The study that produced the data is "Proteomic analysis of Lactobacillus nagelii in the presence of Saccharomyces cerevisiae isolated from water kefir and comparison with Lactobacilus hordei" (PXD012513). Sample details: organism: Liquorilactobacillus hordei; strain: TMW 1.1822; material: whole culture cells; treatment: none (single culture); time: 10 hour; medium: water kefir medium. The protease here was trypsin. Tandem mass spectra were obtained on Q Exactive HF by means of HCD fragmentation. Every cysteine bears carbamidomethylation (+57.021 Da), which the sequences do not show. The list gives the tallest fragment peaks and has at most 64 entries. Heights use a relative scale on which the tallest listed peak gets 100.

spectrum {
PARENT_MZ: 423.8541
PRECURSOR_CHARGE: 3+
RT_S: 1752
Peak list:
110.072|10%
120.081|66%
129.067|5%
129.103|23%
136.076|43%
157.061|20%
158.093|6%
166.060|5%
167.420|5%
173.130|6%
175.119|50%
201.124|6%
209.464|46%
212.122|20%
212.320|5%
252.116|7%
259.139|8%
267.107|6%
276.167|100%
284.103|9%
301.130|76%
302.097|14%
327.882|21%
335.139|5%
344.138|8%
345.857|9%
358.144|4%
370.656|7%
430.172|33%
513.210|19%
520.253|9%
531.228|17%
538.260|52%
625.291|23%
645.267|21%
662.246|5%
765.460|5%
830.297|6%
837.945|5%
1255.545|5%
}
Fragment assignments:
y1 +R	175.12
y2 +T	276.17
y3^2+ +F	212.12
y4 +D	538.26
y5 +S	625.29
b2 +YH	301.13
b3 +E	430.17
b5 +TN	645.27
y1-NH3	158.09
y2-NH3	259.14
y4-H2O	520.25
b4-H2O	513.21
b7-NH3	830.30
internal-HE	267.11
imm H	110.07
imm F	120.08
imm Y	136.08
Peptide matches:
  YHETNSDFTR - 99%
Calculated monoisotopic mass: 1268.5422 Da | Backbone bonds with an ion: 7 of 9 | Precursor neutral mass: 1268.540 Da